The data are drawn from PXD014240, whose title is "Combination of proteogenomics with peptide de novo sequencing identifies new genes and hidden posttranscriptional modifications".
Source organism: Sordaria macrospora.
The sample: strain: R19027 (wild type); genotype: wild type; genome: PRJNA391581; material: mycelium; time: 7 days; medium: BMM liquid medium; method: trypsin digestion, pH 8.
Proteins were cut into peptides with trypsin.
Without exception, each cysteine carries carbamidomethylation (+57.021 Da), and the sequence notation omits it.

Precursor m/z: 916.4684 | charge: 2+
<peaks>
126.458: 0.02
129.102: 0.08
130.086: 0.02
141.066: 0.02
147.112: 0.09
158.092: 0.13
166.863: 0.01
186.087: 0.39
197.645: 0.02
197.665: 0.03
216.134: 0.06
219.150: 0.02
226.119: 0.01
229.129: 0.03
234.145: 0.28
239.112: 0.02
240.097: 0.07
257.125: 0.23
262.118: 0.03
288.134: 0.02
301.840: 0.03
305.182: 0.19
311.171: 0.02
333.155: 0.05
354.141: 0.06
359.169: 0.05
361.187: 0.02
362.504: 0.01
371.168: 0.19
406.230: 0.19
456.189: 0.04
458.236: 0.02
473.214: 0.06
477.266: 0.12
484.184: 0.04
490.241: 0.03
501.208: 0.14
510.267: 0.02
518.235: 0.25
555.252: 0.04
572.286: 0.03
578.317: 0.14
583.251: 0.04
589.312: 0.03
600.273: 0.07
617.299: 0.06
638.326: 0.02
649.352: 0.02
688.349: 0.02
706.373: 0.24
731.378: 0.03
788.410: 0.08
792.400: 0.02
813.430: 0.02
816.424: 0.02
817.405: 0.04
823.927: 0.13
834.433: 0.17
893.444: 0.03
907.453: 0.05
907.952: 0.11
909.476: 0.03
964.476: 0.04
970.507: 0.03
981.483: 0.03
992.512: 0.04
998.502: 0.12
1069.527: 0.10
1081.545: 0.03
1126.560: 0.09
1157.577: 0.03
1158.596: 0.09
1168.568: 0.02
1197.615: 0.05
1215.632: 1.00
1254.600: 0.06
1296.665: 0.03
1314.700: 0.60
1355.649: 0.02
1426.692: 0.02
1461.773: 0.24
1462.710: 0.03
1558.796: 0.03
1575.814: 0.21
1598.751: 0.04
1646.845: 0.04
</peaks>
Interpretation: NAANFVGD[Dehydrated]KVQGATATASK (prob. 85%)
Mods: dehydration on D8; Molecular formula: C78H126N24O27; Precursor error: -0.1 ppm; Intensity explained: 86%; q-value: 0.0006; Protein: Glucose-repressible protein (SMACR_02601, A0A8S9A659); Protein positions: 6-24; Protein's organism: Sordaria macrospora; Precursor neutral mass: 1830.922 Da; Stretches of unproven order: N1-A2, D8-V10
Annotation: [(1215.632, "y13"), (1314.700, "y14"), (186.087, "b2"), (234.145, "y2"), (518.235, "b5"), (706.373, "y8"), (1461.773, "y15"), (257.125, "b3"), (1575.814, "y16"), (371.168, "b4"), (406.230, "y4"), (305.182, "y3"), (834.433, "y9"), (578.317, "y6"), (501.208, "b5-NH3"), (823.927, "y17++"), (158.092, "a2"), (998.502, "b10"), (477.266, "y5"), (907.952, "p-NH3++"), (1158.596, "y12"), (147.112, "y1"), (1126.560, "b11"), (129.102, "y1-H2O"), (788.410, "y16++"), (600.273, "b6-NH3"), (240.097, "b3-NH3"), (617.299, "b6"), (354.141, "b4-NH3"), (216.134, "y2-H2O"), (333.155, "internal ANF"), (1197.615, "y13-H2O"), (907.453, "p-H2O++"), (817.405, "y9-NH3"), (1646.845, "y17"), (731.378, "y15++"), (262.118, "internal NF"), (490.241, "a5"), (1558.796, "y16-NH3"), (970.507, "a10"), (589.312, "a6"), (229.129, "a3"), (981.483, "b10-NH3"), (1426.692, "b15"), (1355.649, "b14"), (361.187, "internal NFV"), (130.086, "y1-NH3"), (816.424, "y9-H2O"), (649.352, "y7"), (239.112, "b3-H2O"), (226.119, "internal D[Dehydrated]K")]